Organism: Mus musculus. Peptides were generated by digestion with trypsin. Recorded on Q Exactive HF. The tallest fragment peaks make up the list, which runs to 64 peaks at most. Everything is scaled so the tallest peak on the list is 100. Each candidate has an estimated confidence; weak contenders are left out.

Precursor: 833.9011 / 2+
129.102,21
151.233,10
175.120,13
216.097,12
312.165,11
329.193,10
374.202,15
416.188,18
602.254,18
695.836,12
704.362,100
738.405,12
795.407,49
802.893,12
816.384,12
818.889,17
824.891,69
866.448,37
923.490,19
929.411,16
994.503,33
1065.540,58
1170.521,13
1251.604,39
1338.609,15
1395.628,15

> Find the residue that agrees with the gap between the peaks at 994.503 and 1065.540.
Here the gap is 71.037, a match for alanine (A) with its residue mass of 71.037.

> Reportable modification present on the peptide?
No, there is none to report.

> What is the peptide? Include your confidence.
SGDRGEAGAAGPSGPAGPR 99%

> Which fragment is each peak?
175.120 [y1] | 312.165 [y3-17] | 329.193 [y3] | 416.188 [b4] | 602.254 [b6] | 695.836 [y16-17^2] | 704.362 [y16^2] | 795.407 [y9] | 824.891 [prec-18^2] | 866.448 [y10] | 929.411 [b11] | 994.503 [y12] | 1065.540 [y13] | 1170.521 [b14] | 1251.604 [y15] | 1338.609 [b16] | 1395.628 [b17]

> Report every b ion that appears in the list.
b4, b6, b11, b14, b16 and b17.